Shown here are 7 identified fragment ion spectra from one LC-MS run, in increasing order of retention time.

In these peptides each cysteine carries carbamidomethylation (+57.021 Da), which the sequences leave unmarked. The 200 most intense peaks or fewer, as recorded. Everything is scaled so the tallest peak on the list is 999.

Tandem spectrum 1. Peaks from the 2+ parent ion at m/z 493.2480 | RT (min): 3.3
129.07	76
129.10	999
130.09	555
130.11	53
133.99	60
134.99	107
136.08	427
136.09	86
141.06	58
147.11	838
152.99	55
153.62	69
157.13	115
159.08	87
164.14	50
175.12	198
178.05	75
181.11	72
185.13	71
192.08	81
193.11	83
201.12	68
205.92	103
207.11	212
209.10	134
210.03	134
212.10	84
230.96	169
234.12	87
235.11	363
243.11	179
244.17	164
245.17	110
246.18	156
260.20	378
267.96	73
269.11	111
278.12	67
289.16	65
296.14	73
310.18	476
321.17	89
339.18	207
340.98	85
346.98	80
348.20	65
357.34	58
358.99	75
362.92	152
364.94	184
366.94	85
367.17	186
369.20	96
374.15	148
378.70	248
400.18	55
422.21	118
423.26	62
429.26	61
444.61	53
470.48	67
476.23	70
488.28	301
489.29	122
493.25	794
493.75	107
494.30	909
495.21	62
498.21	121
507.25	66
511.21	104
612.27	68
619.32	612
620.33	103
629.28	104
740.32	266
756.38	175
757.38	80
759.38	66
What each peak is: 147.11: y1 +K; 246.18: y2 +V; 488.28: y5 +GGQ; 619.32: y6 +M; 756.38: y7 +H; 378.70: y7^2; 159.08: b2 +AS; 367.17: b4 +AH; 498.21: b5 +M; 278.12: b6^2 +G; 740.32: b8 +GQ; 129.10: y1-H2O; 130.09: y1-NH3; 141.06: b2-H2O; 212.10: b3-H2O; 339.18: a4; 493.25: parent^2; 243.11: internal GGQ; 296.14: internal SAH; 374.15: internal MGGQ; 130.11: y1-H2O M+1; 489.29: y5 M+1; 493.75: parent^2 M+1; 620.33: y6 M+1; 757.38: y7 M+1
Possible peptides: {"ASAHMGGQVK": "99%"}
Chemical formula: C40H68N14O13S | Precursor error: +0.4 ppm

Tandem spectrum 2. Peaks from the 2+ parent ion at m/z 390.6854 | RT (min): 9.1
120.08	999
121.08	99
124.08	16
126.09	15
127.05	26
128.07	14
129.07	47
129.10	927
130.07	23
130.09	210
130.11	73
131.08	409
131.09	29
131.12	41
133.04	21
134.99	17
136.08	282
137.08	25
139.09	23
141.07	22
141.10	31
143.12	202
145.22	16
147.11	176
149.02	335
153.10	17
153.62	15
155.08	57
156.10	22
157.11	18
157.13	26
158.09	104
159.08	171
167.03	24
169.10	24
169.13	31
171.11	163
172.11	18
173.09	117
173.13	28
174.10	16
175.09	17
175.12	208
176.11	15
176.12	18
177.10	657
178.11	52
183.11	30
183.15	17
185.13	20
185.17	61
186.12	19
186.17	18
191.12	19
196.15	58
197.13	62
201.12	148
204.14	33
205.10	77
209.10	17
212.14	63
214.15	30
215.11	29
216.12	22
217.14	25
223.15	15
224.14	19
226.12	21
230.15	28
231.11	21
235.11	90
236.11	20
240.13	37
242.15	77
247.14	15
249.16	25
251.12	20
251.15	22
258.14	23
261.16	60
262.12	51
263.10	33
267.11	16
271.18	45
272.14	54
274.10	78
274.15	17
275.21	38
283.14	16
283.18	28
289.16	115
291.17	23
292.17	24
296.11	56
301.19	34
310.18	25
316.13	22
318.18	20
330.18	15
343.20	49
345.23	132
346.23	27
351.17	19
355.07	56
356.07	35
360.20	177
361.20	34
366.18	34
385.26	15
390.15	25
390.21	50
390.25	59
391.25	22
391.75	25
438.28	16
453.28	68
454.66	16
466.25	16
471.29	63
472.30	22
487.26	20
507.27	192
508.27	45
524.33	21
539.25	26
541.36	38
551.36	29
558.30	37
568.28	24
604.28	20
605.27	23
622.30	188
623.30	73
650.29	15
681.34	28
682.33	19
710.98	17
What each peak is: 175.12: y1 +R; 289.16: y3 +GG; 360.20: y4 +A; 507.27: y5 +F; 622.30: y6 +D; 159.08: b2 +SA; 274.10: b3 +D; 157.11: y1-H2O; 158.09: y1-NH3; 215.11: y2-NH3; 272.14: y3-NH3; 604.28: y6-H2O; 605.27: y6-NH3; 141.07: b2-H2O; 131.08: a2; 120.08: imm F; 121.08: imm F M+1; 176.12: y1 M+1; 361.20: y4 M+1; 508.27: y5 M+1; 623.30: y6 M+1
Possible peptides: {"SADFAGGR": "98%"}
Chemical formula: C32H49N11O12 | Precursor error: +0.0 ppm

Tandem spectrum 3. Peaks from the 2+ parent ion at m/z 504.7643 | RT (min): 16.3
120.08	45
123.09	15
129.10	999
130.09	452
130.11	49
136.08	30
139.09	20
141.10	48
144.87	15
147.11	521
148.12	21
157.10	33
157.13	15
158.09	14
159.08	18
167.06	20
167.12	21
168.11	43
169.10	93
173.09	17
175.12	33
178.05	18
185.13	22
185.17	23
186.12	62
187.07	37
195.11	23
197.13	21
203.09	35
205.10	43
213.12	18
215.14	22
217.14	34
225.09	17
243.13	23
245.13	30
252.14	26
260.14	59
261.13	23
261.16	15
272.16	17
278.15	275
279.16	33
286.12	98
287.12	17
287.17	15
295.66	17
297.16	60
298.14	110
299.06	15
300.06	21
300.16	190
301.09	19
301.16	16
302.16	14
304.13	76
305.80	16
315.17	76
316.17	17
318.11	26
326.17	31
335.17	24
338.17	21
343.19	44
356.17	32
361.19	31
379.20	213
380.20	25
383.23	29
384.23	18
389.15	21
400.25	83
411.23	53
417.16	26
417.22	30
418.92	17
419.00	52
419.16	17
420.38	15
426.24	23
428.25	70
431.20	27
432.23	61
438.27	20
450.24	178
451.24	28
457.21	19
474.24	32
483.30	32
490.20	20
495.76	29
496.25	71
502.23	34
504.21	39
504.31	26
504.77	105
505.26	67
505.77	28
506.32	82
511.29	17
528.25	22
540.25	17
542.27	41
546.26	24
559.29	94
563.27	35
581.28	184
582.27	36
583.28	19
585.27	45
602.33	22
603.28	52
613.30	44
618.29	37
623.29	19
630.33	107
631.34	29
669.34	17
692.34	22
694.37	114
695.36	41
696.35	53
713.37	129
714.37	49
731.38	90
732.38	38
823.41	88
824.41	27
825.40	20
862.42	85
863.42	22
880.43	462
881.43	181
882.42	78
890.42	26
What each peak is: 147.11: y1 +K; 278.15: y2 +M; 379.20: y3 +T; 450.24: y4 +A; 581.28: y5 +M; 694.37: y6 +I; 823.41: y7 +E; 880.43: y8 +G; 186.12: b2 +KG; 315.17: b3 +E; 428.25: b4 +I; 559.29: b5 +M; 630.33: b6 +A; 731.38: b7 +T; 862.42: b8 +M; 129.10: y1-H2O; 130.09: y1-NH3; 260.14: y2-H2O; 261.13: y2-NH3; 361.19: y3-H2O; 432.23: y4-H2O; 563.27: y5-H2O; 168.11: b2-H2O; 169.10: b2-NH3; 297.16: b3-H2O; 298.14: b3-NH3; 411.23: b4-NH3; 542.27: b5-NH3; 613.30: b6-NH3; 713.37: b7-H2O; 287.17: a3; 400.25: a4; 602.33: a6; 495.76: parent-H2O^2; 496.25: parent-NH3^2; 504.77: parent^2; 159.08: internal GE-CO; 173.09: internal AT; 187.07: internal GE; 203.09: internal MA; 215.14: internal EI-CO; 217.14: internal IM-CO; 243.13: internal EI; 245.13: internal IM; 286.12: internal MAT-H2O; 300.16: internal GEI; 304.13: internal MAT; 316.17: internal IMA; 417.22: internal IMAT; 431.20: internal GEIM; 130.11: y1-H2O M+1; 148.12: y1 M+1; 279.16: y2 M+1; 287.12: internal MAT-H2O M+1; 301.16: internal GEI M+1; 380.20: y3 M+1; 451.24: y4 M+1; 505.26: parent^2 M+1; 505.77: parent^2 M+2; 631.34: b6 M+1; 714.37: b7-H2O M+1; 732.38: b7 M+1; 824.41: y7 M+1; 825.40: y7 M+2; 863.42: b8 M+1; 881.43: y8 M+1
Possible peptides: {"KGEIMATMK": "99%"}
Chemical formula: C42H77N11O13S2 | Precursor error: -0.3 ppm

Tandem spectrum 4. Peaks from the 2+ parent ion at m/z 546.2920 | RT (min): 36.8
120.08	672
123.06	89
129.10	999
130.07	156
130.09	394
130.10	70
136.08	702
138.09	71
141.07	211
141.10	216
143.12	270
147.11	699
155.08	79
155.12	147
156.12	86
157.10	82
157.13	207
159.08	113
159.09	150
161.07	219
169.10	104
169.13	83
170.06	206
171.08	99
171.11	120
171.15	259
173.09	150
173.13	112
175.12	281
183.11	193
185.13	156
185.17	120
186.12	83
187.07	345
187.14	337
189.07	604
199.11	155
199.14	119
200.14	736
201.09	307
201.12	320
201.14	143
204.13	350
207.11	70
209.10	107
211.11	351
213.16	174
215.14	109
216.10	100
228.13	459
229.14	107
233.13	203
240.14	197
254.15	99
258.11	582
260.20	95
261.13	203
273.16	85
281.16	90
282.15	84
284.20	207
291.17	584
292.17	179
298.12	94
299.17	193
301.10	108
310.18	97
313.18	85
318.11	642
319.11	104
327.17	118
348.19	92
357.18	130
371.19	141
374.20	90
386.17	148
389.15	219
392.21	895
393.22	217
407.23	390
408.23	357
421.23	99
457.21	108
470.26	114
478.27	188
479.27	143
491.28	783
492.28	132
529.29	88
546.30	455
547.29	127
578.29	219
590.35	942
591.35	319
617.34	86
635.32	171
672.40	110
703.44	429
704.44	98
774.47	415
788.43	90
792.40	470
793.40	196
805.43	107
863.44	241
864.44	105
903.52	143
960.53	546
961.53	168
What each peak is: 147.11: y1 +K; 204.13: y2 +G; 291.17: y3 +S; 392.21: y4 +T; 491.28: y5 +V; 590.35: y6 +V; 703.44: y7 +I; 774.47: y8 +A; 903.52: y9 +E; 960.53: y10 +G; 189.07: b2 +MG; 318.11: b3 +E; 389.15: b4 +A; 129.10: y1-H2O; 130.09: y1-NH3; 186.12: y2-H2O; 273.16: y3-H2O; 374.20: y4-H2O; 161.07: a2; 258.11: internal GEA; 284.20: internal AIV; 371.19: internal GEAI; 292.17: y3 M+1; 319.11: b3 M+1; 393.22: y4 M+1; 492.28: y5 M+1; 591.35: y6 M+1; 704.44: y7 M+1; 961.53: y10 M+1
Possible peptides: {"MGEAIVVTSGK": "99%"}
Chemical formula: C46H82N12O16S | Precursor error: +0.2 ppm

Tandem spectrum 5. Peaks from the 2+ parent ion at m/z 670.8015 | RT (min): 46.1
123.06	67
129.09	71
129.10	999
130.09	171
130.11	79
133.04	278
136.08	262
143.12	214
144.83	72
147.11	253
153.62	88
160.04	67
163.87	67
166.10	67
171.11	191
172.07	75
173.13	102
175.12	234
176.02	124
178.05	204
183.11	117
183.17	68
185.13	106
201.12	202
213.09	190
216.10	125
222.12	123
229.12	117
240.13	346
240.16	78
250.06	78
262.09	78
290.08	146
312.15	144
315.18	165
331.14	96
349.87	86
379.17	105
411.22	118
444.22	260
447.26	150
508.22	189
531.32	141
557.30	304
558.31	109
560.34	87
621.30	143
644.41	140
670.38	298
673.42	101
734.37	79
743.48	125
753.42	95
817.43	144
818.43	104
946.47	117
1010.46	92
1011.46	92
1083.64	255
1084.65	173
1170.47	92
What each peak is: 175.12: y1 +R; 379.17: y3 +GM(+15.99); 508.22: y4 +E; 621.30: y5 +I; 734.37: y6 +L; 1010.46: y8 +EM(+15.99); 171.11: b2 +VA; 331.14: b3 +C; 315.18: y3-CH4SO; 444.22: y4-CH4SO; 557.30: y5-CH4SO; 670.38: y6-CH4SO; 143.12: a2; 133.04: imm C(cam); 558.31: y5-CH4SO M+1; 1011.46: y8 M+1
Possible peptides: {"VACEM(+15.99)LIEGM(+15.99)R": "99%"}
Chemical formula: C53H93N15O19S3 | Precursor error: -3.7 ppm

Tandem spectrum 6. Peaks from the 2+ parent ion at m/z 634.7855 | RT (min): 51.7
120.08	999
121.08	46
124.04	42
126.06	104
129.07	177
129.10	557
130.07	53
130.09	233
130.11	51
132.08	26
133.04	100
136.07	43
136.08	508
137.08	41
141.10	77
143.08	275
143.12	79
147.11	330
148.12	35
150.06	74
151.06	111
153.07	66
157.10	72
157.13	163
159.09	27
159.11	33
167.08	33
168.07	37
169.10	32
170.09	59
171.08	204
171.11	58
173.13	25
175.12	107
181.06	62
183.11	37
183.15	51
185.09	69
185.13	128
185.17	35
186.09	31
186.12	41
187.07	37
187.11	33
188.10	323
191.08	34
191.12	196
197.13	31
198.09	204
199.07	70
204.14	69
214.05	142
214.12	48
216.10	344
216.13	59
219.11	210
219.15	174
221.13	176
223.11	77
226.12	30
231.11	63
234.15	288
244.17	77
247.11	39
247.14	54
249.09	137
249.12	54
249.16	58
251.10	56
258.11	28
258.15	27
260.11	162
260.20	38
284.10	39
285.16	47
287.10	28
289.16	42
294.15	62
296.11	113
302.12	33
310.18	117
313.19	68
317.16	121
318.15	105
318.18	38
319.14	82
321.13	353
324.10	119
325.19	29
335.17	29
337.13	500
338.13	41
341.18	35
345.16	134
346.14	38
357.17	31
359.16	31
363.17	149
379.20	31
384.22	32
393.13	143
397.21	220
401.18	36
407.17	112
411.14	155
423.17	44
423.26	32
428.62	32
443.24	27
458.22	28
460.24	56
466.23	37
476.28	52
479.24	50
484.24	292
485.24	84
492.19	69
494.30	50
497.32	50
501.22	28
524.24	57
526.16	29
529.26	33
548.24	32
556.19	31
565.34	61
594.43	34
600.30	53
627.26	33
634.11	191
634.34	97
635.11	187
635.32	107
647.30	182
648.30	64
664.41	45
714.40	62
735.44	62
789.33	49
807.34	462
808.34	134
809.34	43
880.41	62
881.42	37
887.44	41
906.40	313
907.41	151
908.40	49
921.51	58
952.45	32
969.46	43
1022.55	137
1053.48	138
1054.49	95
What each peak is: 147.11: y1 +K; 234.15: y2 +S; 397.21: y3 +Y; 484.24: y4 +S; 647.30: y5 +Y; 807.34: y6 +C; 906.40: y7 +V; 1053.48: y8 +F; 216.10: b2 +NT; 363.17: b3 +F; 129.10: y1-H2O; 130.09: y1-NH3; 216.13: y2-H2O; 379.20: y3-H2O; 466.23: y4-H2O; 789.33: y6-H2O; 198.09: b2-H2O; 199.07: b2-NH3; 345.16: b3-H2O; 346.14: b3-NH3; 188.10: a2; 335.17: a3; 338.13: internal SYS; 393.13: internal CYS-H2O; 407.17: internal FVC; 411.14: internal CYS; 423.17: internal VCY; 120.08: imm F; 133.04: imm C(cam); 136.08: imm Y; 121.08: imm F M+1; 130.11: y1-H2O M+1; 137.08: imm Y M+1; 148.12: y1 M+1; 648.30: y5 M+1; 808.34: y6 M+1; 809.34: y6 M+2; 907.41: y7 M+1; 1054.49: y8 M+1
Possible peptides: {"NTFVCYSYSK": "99%"}
Chemical formula: C57H81N13O18S | Precursor error: +1.7 ppm

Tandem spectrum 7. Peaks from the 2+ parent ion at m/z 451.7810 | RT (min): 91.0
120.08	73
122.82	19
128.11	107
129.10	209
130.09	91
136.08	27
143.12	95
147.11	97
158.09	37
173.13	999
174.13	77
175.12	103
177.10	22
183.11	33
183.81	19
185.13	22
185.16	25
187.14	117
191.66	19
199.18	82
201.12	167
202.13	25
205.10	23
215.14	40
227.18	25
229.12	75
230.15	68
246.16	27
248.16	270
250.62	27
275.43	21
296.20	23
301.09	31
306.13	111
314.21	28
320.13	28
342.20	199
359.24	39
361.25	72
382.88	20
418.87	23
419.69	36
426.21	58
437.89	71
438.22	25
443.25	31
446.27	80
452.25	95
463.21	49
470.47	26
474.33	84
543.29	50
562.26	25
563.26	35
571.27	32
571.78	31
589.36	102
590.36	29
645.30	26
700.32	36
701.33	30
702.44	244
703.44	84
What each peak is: 147.11: y1 +K; 248.16: y2 +T; 361.25: y3 +I; 474.33: y4 +I; 589.36: y5 +D; 702.44: y6 +L; 201.12: b2 +SI; 314.21: b3 +L; 129.10: y1-H2O; 130.09: y1-NH3; 230.15: y2-H2O; 183.11: b2-H2O; 296.20: b3-H2O; 173.13: a2; 187.14: internal IT-CO; 199.18: internal IL-CO; 215.14: internal IT; 227.18: internal IL; 229.12: internal LD; 342.20: internal ILD; 443.25: internal DIIT; 174.13: a2 M+1; 202.13: b2 M+1; 590.36: y5 M+1; 703.44: y6 M+1
Possible peptides: {"SILDIITK": "99%"}
Chemical formula: C41H75N9O13 | Precursor error: -1.1 ppm

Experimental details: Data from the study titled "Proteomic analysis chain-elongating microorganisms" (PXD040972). A chain-elongating enrichment culture dominated by Clostridium kluyveri was grown in batch bioreactors with ethanol as the only substrate (or with added acetate or butyrate) to test whether the catabolic stoichiometry shifts, for example to direct ethanol-to-hexanoate conversion. Whole-cell shotgun proteomics compared biomass from the inoculum with samples taken at the start of later metabolic phases of the ethanol-only batch, each injected in technical replicate. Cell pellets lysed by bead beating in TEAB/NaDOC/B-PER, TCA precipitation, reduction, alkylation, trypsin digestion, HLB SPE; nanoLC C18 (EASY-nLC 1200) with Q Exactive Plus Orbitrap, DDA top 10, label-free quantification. Conditions of this sample: organism: Clostridium kluyveri-dominated enrichment culture; material: cell pellet; medium: mineral medium. Digest: trypsin. Fragmentation: HCD.